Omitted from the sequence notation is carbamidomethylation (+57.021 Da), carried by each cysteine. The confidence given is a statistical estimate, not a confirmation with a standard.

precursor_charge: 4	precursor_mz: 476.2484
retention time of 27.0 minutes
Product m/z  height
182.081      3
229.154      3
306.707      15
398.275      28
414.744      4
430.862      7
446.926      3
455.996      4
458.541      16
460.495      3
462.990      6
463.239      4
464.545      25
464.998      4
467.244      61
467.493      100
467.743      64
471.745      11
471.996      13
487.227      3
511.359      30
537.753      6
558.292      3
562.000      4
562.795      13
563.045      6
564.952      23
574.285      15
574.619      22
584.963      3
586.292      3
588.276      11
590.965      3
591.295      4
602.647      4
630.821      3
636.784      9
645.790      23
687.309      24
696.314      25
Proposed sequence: KGVLITDTTM[Oxidation]RDAHQSL (90%)
Theoretical neutral mass: 1900.9677 Da; Explained intensity: 39%; Cleavages seen: 7 of 16; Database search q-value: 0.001; Specificity: one end was not made by the enzyme; Order not shown by the fragments: K1-L4, M10-S16
Fragment assignments: b5 at 511.359, b4 at 398.275, y12^2 at 696.314, y12^3 at 464.545, y12-H2O^2 at 687.309, y11^2 at 645.790, b6^2 at 306.707, precursor-NH3^4 at 471.996, precursor-H2O^4 at 471.745, y10^2 at 588.276, y11-H2O^2 at 636.784, y11^3 at 430.862, y9^2 at 537.753, b16^3 isotope at 591.295, b8^2 at 414.744, y8^2 at 487.227, b16^3 at 590.965

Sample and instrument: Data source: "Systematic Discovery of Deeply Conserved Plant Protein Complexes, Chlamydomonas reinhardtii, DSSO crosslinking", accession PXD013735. The sample material stems from Chlamydomonas reinhardtii. Sample conditions: run type: fraction series; strain: UTEX 90; material: whole-cell native extract; treatment: DSSO crosslinking (0.5 mM, 1 hour); extract: size exclusion chromatography fraction of native extract; fraction: SEC fraction 19. Proteolysis: chymotrypsin. Setup: Orbitrap Fusion Lumos, CID.